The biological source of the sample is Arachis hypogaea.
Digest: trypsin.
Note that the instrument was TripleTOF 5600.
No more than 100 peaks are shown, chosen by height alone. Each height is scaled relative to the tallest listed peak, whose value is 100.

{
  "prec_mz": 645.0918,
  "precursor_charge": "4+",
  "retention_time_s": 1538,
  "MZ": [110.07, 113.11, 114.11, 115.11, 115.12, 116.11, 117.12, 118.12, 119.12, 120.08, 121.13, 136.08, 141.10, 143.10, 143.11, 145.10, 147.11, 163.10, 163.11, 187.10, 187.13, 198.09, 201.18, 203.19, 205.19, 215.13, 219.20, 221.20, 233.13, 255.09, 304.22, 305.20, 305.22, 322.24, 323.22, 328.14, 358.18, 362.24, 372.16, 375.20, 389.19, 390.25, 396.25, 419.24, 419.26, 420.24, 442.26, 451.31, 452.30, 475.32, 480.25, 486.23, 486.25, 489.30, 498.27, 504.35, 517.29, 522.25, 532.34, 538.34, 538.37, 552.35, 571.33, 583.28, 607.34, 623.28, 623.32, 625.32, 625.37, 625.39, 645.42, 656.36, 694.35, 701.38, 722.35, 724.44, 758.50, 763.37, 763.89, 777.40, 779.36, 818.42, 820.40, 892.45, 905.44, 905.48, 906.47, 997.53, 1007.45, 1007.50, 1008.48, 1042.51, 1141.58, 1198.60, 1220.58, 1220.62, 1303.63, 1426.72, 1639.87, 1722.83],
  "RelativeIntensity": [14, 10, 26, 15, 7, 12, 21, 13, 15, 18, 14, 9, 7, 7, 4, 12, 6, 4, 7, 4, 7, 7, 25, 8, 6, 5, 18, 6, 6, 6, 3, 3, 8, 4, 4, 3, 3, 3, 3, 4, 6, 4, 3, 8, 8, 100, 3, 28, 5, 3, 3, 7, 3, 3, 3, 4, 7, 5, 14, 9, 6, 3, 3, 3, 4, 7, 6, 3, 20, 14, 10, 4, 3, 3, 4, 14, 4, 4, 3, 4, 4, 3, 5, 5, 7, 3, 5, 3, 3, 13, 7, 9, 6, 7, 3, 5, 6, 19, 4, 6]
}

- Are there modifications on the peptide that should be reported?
  Reportable modification: yes; an iTRAQ 8-plex tag on the N-terminus and an iTRAQ 8-plex tag on K18.

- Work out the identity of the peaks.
  * 451.31 = y_1
* 538.34 = y_2
* 625.39 = y_3
* 724.44 = y_4
* 419.26 = y_5²⁺
* 420.24 = b_1
* 517.29 = b_2
* 777.40 = b_4
* 905.48 = b_5
* 1042.51 = b_6
* 1141.58 = b_7
* 1198.60 = b_8
* 656.36 = b_9²⁺
* 1426.72 = b_10
* 1639.87 = b_12
* 820.40 = b_12²⁺
* 1722.83 = b_13-H2O
* 489.30 = a_2
* 358.18 = internal PPY
* 722.35 = internal PPYQHV
* 113.11 = reporter
* 114.11 = reporter
* 115.11 = reporter
* 115.12 = reporter
* 116.11 = reporter
* 117.12 = reporter
* 118.12 = reporter
* 119.12 = reporter

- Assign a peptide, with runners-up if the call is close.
  (+304.21)-DPPYQHVGIDVNTLVSSK(+304.21)
Conf.: 99%

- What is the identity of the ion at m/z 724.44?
  The ion at m/z 724.44 is y_4, corresponding to the last 4 residues (VSSK), charge 1+.

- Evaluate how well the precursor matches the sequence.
  The theoretical value, m/z 645.1088, yields a relative error of -26.3 ppm.

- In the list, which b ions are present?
  b1, b2, b4, b5, b6, b7, b8, b9, b10 and b12.

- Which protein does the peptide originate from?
  Galactose-binding lectin (DS421_19g665060, A0A6B9VBU0), residues 157 to 174 (shared; other genes: 3).